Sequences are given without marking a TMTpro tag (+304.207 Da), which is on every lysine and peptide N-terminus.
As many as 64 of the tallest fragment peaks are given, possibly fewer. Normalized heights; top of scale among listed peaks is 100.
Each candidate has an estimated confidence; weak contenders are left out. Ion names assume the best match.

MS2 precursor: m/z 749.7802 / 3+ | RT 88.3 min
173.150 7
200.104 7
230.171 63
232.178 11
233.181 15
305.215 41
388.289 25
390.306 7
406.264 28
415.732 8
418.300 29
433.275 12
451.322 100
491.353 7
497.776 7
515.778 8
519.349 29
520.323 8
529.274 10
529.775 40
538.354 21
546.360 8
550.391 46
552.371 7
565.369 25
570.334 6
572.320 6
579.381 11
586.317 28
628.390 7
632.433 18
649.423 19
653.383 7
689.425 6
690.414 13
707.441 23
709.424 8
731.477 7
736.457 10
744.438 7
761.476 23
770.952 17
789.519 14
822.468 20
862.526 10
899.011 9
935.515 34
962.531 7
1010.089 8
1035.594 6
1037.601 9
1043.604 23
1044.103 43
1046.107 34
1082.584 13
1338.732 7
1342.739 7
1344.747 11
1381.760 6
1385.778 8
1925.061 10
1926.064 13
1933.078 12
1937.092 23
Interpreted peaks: 451.322 is y1 | 579.381 is y2 | 707.441 is y3 | 822.468 is y4 | 406.264 is b1 | 519.349 is b2 | 632.433 is b3 | 761.476 is b4 | 862.526 is b5 | 770.952 is b8^2+ | 899.011 is b10^2+ | 689.425 is y3-H2O | 690.414 is y3-NH3 | 491.353 is a2 | 305.215 is whole tag
Top candidate: TIIETMKDQQK, 99%
Calculated monoisotopic mass: 2246.3126 Da | Precursor error: +2.7 ppm | Share of listed intensity explained: 32% | Bond coverage: 9 of 10 | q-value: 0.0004 | Protein: SH3 domain-containing kinase-binding protein 1 (Sh3kbp1, Q8R550) | Residues: 665-675 | Protein's organism: Mus musculus
Looks chimeric with: LFPNADSK (2+), giving 538.354 is y2 | 565.369 is b2 | 653.383 is y3 | 935.515 is y6 | 962.531 is b6 | 1082.584 is y7

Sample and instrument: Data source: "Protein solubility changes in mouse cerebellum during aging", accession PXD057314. The sample was obtained from Mus musculus. Sample conditions: run type: fraction series; material: cerebellum; fraction: 20. The protease used was trypsin. Spectra from Orbitrap Exploris 480, fragmentation method HCD.